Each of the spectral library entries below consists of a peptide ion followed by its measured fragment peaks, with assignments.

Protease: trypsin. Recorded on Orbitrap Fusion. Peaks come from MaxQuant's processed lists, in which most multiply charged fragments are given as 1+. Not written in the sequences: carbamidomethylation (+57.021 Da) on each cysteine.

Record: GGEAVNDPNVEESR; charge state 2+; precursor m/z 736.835
102.056 3 imm. E
110.073 2
115.050 14 b(2)
126.055 5
136.076 3
136.892 2
138.055 27
143.118 7 int AV-CO
165.442 2
168.066 8
171.114 6 int AV
175.118 2 y(1)
178.055 3
187.072 3 int GE
201.087 14 int EA
202.454 2
204.087 7
210.028 3
220.504 8
220.530 3
244.092 27 b(3)
258.108 5 int GEA
262.150 12 y(2)
287.137 4
298.139 3
315.130 40 b(4)
329.143 2 int VND
366.139 3
369.179 6
386.205 11
391.192 4 y(3)
520.233 7 y(4)
643.805 3
669.300 3
733.341 3 y(6)
830.398 100 y(7)
945.420 9 y(8)
1059.468 45 y(9)
1158.539 5 y(10)
1358.998 3
Probability correct: 99%